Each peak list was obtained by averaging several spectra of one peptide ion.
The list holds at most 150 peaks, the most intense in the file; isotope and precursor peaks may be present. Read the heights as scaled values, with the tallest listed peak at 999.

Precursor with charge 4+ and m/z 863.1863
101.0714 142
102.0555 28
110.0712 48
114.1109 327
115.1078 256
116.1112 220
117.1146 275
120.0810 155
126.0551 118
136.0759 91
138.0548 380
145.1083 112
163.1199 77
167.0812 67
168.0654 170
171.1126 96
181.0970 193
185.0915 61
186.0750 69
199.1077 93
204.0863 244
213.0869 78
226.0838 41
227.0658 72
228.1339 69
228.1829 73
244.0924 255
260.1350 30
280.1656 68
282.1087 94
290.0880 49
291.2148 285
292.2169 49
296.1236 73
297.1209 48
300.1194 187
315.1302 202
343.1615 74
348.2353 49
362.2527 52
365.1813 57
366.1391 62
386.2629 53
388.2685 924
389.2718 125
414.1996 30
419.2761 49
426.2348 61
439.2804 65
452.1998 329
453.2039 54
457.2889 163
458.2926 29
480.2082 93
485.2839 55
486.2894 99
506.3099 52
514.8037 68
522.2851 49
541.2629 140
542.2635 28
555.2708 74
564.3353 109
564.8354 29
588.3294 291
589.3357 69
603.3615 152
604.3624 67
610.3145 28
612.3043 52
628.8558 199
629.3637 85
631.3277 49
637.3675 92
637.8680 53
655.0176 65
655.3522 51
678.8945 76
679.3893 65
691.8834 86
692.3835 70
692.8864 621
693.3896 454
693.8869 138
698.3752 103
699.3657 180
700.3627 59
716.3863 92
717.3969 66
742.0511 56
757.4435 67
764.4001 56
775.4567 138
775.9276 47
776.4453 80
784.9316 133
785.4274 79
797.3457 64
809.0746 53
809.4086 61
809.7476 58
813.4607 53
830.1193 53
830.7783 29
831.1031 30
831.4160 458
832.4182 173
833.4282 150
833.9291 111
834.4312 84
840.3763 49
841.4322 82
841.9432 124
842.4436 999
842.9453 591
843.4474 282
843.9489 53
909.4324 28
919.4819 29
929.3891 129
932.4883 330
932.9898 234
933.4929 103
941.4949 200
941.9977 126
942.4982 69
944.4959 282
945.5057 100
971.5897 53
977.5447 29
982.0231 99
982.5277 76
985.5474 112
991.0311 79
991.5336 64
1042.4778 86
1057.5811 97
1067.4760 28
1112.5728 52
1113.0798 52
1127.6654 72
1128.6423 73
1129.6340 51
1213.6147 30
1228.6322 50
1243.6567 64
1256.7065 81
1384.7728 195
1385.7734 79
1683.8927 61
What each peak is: [(101.0714, "imm Q"), (102.0555, "imm E"), (114.1109, "reporter"), (115.1078, "reporter"), (116.1112, "reporter"), (117.1146, "reporter"), (145.1083, "whole tag"), (167.0812, "int PS-H2O"), (171.1126, "int PT-CO"), (181.0970, "int PT-H2O"), (185.0915, "int PS"), (199.1077, "int PT"), (213.0869, "int DP"), (228.1339, "int VQ"), (244.0924, "int QD"), (260.1350, "b1"), (282.1087, "int PSD-H2O"), (291.2148, "y1"), (292.2169, "y1 isotope"), (300.1194, "int PSD"), (315.1302, "int QDA"), (343.1615, "int VQD"), (388.2685, "y2"), (389.2718, "y2 isotope"), (414.1996, "int GVEQ"), (426.2348, "int PTVQ"), (457.2889, "y3-H3PO4"), (458.2926, "y3-H3PO4 isotope"), (486.2894, "b7++"), (514.8037, "b8++"), (541.2629, "int PTVQD"), (542.2635, "int PTVQD isotope"), (555.2708, "y3"), (564.3353, "b9++"), (564.8354, "b9++ isotope"), (588.3294, "y4-H3PO4"), (589.3357, "y4-H3PO4 isotope"), (610.3145, "int PVGVEQ"), (612.3043, "int PTVQDA"), (628.8558, "b10++"), (629.3637, "b10++ isotope"), (692.8864, "b11++"), (693.3896, "b11++ isotope"), (693.8869, "b11++ 2nd isotope"), (716.3863, "y5-H3PO4"), (717.3969, "y5-H3PO4 isotope"), (757.4435, "b5-H2O"), (775.4567, "b5"), (775.9276, "b13-H2O++"), (784.9316, "b13++"), (785.4274, "b13++ isotope"), (797.3457, "y5-NH3"), (831.4160, "y6-H3PO4"), (832.4182, "y6-H3PO4 isotope"), (833.4282, "y6-H3PO4 2nd isotope"), (834.4312, "y6-H3PO4 3rd isotope"), (842.4436, "b14++"), (842.9453, "b14++ isotope"), (843.4474, "b14++ 2nd isotope"), (843.9489, "b14++ 3rd isotope"), (929.3891, "y6"), (932.4883, "b16-H2O++"), (932.9898, "b16-H2O++ isotope"), (933.4929, "b16-H2O++ 2nd isotope"), (941.4949, "b16++"), (941.9977, "b16++ isotope"), (942.4982, "b16++ 2nd isotope"), (944.4959, "y7-H3PO4"), (945.5057, "y7-H3PO4 isotope"), (971.5897, "b7"), (982.0231, "b17-H2O++"), (982.5277, "b17-H2O++ isotope"), (991.0311, "b17++"), (991.5336, "b17++ isotope"), (1042.4778, "y7"), (1057.5811, "y8-H3PO4"), (1112.5728, "b19++"), (1113.0798, "b19++ isotope"), (1127.6654, "b9"), (1243.6567, "y10-H3PO4"), (1256.7065, "b10"), (1384.7728, "b11"), (1385.7734, "b11 isotope"), (1683.8927, "b14")]
Putative peptide: [+144.1021]-DGVSK[+144.1021]PVGVEQPSDPTVQDALLDQMS[+79.9663]PK[+144.1021] (prob. 0.99)
Chemical formula: C137[13C]9H242N36[15N]3O52PS; Intensity explained: 72%; Backbone bonds with an ion: 17 of 27; Protein: Transforming acidic coiled-coil-containing protein 1 (Tacc1, Q6Y685); Protein positions: 351-378; Species: Mus musculus; Residues the ladder does not order: G2-K5, P6-V7, P12-S13, P15-T16, Q18-D19, A20-L21, D23-M25

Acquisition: The analysed material came from Mus musculus. Fragmentation type: HCD.